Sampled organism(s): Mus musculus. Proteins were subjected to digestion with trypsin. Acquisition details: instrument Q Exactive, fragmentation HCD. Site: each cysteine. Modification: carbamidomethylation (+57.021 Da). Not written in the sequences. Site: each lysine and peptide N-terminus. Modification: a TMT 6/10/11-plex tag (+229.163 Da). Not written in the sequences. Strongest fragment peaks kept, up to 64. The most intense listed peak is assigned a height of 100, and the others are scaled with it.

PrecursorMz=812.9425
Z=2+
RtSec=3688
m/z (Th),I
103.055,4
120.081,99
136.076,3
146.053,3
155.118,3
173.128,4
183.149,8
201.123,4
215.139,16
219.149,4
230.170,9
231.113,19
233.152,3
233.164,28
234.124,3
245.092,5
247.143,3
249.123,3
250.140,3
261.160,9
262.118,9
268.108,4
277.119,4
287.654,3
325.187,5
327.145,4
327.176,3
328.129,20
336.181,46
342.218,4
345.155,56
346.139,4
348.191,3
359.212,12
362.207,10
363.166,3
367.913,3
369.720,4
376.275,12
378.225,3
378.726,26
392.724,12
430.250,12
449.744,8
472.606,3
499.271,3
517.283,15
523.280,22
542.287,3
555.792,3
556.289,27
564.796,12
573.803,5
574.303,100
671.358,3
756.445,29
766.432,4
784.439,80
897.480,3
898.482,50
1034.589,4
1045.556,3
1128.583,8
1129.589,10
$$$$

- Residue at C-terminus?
  Threonine, symbol T.

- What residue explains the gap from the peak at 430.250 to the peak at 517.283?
  gap=87.033; residue=serine (S); residue mass=87.032

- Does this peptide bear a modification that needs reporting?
  No, none to report.

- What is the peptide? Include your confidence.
  EASGPINFTVFLT
How sure: 0.99

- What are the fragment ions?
  120.081: Imm-F; 173.128: int. TV-CO; 201.123: int. TV; 215.139: y2-H2O+; 219.149: int. VF-CO; 230.170: tag ion; 231.113: int. FT-H2O; 233.152: y2+; 233.164: int. FL-CO; 234.124: int. NF-CO; 247.143: int. VF; 249.123: int. FT; 261.160: int. FL; 262.118: int. NF; 325.187: int. PIN; 345.155: int. NFT-H2O; 348.191: int. FTV; 359.212: b1+; 362.207: y3-H2O+; 363.166: int. NFT; 430.250: b2+; 499.271: b3-H2O+; 517.283: b3+; 556.289: b4-H2O+; 574.303: b4+; 671.358: b5+; 756.445: a6+; 766.432: b6-H2O+; 784.439: b6+; 898.482: b7+; 1045.556: b8+; 1128.583: b9-H2O+; 1129.589: b9-H2O+ M+1

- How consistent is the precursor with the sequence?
  The calculated m/z comes out at 812.9428, for an error of -0.4 ppm.

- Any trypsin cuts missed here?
  Count: 0.